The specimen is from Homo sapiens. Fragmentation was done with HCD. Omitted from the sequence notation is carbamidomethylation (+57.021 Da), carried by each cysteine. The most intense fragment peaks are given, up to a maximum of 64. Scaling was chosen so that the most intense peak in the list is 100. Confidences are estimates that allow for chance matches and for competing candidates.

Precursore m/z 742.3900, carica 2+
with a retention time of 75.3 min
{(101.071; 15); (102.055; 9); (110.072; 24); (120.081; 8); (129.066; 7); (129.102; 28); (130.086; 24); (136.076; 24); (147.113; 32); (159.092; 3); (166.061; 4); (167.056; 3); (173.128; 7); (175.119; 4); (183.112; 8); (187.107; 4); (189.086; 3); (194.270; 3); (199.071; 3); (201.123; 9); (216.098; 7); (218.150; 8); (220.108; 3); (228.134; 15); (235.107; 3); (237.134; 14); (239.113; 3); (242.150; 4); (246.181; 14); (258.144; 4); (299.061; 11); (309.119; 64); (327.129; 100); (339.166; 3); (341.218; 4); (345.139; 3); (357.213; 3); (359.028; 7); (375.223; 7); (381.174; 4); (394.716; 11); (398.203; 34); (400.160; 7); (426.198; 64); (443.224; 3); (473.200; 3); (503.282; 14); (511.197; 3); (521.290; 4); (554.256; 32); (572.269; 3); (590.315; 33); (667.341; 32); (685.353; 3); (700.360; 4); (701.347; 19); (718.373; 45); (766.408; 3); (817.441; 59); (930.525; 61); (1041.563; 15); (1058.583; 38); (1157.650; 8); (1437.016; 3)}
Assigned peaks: {"y1 +K": 147.113, "y2 +V": 246.181, "y3 +E": 375.223, "y5 +GA": 503.282, "y6 +S": 590.315, "y7 +Q": 718.373, "y8 +V": 817.441, "y9 +L": 930.525, "y10 +Q": 1058.583, "y11 +V": 1157.650, "b2 +(pyro)-QS": 199.071, "b3 +Q": 327.129, "b4 +V": 426.198, "b5 +Q": 554.256, "b6 +L": 667.341, "b7 +V": 766.408, "y1-18": 129.102, "y1-17": 130.086, "y3-18": 357.213, "y7-18": 700.360, "y7-17": 701.347, "y10-17": 1041.563, "b3-18": 309.119, "a4": 398.203, "internal-GA": 129.066, "internal-SQ": 216.098, "internal-QV": 228.134, "internal-QL": 242.150, "internal-VQL": 341.218, "internal-SGAE": 345.139, "internal-SQVQ": 443.224, "imm Q": 101.071, "imm E": 102.055}
Top candidate: (pyro)-QSQVQLVQSGAEVK
Conf.: confident, 99%
Modified residues: cyclisation to pyroglutamate on the N-terminus
Theoretical neutral mass: 1482.7678 Da
Share of listed intensity explained: 80%